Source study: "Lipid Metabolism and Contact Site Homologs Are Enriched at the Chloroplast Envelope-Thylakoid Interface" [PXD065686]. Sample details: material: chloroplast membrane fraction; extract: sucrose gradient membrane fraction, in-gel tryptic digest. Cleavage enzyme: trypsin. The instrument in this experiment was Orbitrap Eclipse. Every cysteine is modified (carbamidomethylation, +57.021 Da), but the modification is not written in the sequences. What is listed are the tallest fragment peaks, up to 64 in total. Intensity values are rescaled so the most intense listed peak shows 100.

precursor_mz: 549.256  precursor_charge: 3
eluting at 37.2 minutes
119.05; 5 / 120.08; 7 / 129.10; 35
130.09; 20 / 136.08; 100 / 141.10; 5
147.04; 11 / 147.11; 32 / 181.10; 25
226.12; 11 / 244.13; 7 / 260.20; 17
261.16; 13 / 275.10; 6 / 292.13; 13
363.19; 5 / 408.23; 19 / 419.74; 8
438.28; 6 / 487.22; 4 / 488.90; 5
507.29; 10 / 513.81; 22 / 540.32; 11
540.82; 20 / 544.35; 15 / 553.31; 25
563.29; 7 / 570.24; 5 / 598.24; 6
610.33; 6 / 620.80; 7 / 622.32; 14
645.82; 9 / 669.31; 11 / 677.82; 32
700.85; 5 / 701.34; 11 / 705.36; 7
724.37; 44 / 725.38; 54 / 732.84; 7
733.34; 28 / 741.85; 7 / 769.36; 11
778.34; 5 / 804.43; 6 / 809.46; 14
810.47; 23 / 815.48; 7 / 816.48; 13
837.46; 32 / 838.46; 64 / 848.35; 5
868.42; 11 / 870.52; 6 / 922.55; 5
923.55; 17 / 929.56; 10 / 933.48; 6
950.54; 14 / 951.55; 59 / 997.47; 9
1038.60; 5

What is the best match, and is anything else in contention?
YQNDKEVM[+15.9949]DVFNK, probability 99%

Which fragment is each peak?
y1 = 147.11; y2 = 261.16; y3 = 408.23; y4 = 507.29; y5 = 622.32; y6 = 769.36; y7 = 868.42; y8 = 997.47; y9^2+ = 563.29; y10^2+ = 620.80; y11^2+ = 677.82; y12^2+ = 741.85; b2 = 292.13; b6 = 778.34; b9^2+ = 570.24; y1-H2O = 129.10; y1-NH3 = 130.09; y2-NH3 = 244.13; y6-CH4SO = 705.36; y7-CH4SO = 804.43; y8-CH4SO = 933.48; y11-CH4SO^2+ = 645.82; y11-NH3^2+ = 669.31; y12-H2O^2+ = 732.84; y12-NH3^2+ = 733.34; b2-NH3 = 275.10; internal-NDKE = 487.22; imm(F) = 120.08; imm(Y) = 136.08
Probable co-eluting peptide: RAPIDGNLLK (2+, m/z 548.83): y2 = 260.20; b4 = 438.28; y5 = 544.35; b5 = 553.31; b6 = 610.33; b7 = 724.37; b8 = 837.46; b9 = 950.54